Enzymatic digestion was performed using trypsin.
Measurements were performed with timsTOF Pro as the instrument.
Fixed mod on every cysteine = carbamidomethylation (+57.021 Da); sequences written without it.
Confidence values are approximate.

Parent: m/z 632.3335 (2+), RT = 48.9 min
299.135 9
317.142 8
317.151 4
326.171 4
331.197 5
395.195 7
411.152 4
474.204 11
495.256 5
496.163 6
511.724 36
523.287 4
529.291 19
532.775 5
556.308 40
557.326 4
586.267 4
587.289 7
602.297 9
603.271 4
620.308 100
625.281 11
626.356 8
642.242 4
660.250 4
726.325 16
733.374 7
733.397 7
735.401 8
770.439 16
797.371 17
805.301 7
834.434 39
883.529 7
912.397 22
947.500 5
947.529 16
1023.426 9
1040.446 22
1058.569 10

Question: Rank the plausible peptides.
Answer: STQLTLPQM[Oxidation]TK, confident

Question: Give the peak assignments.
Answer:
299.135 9 b3-18
317.142 8 b3
317.151 4 n/a
326.171 4 n/a
331.197 5 y3-64
395.195 7 y3
411.152 4 n/a
474.204 11 internal PQM[Oxidation]T
495.256 5 n/a
496.163 6 n/a
511.724 36 n/a
523.287 4 n/a
529.291 19 y9-18(2+)
532.775 5 n/a
556.308 40 y5-64
557.326 4 n/a
586.267 4 n/a
587.289 7 n/a
602.297 9 y5-18
603.271 4 y5-17
620.308 100 y5
625.281 11 n/a
626.356 8 b6-18
642.242 4 n/a
660.250 4 n/a
726.325 16 n/a
733.374 7 n/a
733.397 7 y6
735.401 8 n/a
770.439 16 y7-64
797.371 17 n/a
805.301 7 n/a
834.434 39 y7
883.529 7 y8-64
912.397 22 n/a
947.500 5 n/a
947.529 16 y8
1023.426 9 n/a
1040.446 22 n/a
1058.569 10 y9-17